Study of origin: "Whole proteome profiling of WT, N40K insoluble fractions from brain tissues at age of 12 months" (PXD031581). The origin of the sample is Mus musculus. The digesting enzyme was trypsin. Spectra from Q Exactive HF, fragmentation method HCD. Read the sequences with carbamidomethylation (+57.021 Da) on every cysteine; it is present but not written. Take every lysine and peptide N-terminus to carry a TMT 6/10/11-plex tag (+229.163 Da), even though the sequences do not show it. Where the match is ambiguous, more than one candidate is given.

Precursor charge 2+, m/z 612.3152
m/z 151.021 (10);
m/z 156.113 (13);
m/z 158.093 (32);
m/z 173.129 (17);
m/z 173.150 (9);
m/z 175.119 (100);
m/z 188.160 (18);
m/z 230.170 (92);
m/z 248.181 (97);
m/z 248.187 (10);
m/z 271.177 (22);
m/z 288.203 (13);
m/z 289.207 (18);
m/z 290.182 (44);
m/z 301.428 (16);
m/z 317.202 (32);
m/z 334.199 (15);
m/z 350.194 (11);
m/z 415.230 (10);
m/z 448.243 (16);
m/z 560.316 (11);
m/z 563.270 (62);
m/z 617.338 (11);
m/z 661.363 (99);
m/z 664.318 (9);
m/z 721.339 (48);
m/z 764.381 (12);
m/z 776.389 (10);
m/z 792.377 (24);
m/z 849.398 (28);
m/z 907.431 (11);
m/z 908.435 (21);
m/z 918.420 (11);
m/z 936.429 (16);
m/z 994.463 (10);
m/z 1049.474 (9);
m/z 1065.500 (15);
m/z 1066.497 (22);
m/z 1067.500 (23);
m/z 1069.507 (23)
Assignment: SMDTGAGSIR
Conf.: very high, 99%
Runners-up: n/a
Mass error: -1.7 ppm | Matched intensity: 65% | Bonds covered: 9 of 9 | Species: Mus musculus | Order taken from the database: none
Peak annotations:
- y(1)-NH3, 158.093
- y(1), 175.119
- whole tag, 230.170
- y(2)-NH3, 271.177
- y(2), 288.203
- a(1), 289.207
- b(1), 317.202
- y(4)-NH3, 415.230
- b(2), 448.243
- y(6), 560.316
- b(3), 563.270
- y(7), 661.363
- b(4), 664.318
- b(5), 721.339
- a(6), 764.381
- y(8), 776.389
- b(6), 792.377
- b(7), 849.398
- y(9), 907.431
- a(8), 908.435
- b(8)-H2O, 918.420
- b(8), 936.429